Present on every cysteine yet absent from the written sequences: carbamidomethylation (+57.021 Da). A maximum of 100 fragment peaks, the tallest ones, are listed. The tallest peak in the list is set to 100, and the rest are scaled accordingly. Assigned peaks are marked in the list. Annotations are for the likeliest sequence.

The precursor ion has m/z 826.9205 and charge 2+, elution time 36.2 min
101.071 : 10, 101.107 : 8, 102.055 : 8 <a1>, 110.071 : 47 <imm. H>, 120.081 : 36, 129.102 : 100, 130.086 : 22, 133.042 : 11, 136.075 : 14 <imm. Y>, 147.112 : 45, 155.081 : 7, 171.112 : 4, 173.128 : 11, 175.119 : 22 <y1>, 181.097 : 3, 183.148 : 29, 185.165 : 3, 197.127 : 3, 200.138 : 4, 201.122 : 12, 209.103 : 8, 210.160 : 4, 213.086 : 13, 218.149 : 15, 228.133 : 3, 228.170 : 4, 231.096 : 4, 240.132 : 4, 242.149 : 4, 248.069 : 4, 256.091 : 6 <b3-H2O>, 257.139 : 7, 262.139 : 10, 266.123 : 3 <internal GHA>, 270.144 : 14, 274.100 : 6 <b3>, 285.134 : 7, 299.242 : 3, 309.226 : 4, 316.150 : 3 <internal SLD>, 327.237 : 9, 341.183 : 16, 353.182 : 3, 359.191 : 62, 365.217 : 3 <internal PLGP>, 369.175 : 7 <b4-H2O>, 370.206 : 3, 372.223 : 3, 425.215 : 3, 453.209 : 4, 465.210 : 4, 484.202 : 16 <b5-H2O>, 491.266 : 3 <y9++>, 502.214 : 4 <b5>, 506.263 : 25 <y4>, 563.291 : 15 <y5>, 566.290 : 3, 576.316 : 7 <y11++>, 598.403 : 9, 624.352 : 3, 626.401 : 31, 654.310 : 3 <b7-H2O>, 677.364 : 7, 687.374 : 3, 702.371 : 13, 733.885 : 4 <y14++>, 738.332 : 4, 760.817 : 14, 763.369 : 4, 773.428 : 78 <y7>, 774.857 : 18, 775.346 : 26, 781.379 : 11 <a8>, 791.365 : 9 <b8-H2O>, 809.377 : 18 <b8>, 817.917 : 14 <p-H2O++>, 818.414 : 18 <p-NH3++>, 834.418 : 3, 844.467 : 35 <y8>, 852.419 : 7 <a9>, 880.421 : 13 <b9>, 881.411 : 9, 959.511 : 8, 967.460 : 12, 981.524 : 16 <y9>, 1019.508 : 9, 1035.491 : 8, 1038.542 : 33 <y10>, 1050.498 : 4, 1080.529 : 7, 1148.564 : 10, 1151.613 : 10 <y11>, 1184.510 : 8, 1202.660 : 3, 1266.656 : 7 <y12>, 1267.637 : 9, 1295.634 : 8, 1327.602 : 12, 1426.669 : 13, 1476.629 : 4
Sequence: EGSLDLGHAPLGPYAR - 99%
PTMs: none | Elemental formula: C73H113N21O23 | Precursor mass error: -3.2 ppm | Matched intensity: 37% | Taxon: Homo sapiens | Precursor neutral mass: 1651.826 Da | Residues the ladder does not order: E1-G2, P10-L11, P13-A15

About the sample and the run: Sample from Homo sapiens. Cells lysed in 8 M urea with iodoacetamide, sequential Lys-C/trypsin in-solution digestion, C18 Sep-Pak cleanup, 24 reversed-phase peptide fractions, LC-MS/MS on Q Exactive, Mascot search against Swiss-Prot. The sample: run type: fraction series; strain: HCCLM3; material: cells; health: hepatocellular carcinoma; method: Q Exactive, data-dependent LC-MS/MS. Fragmentation type: HCD.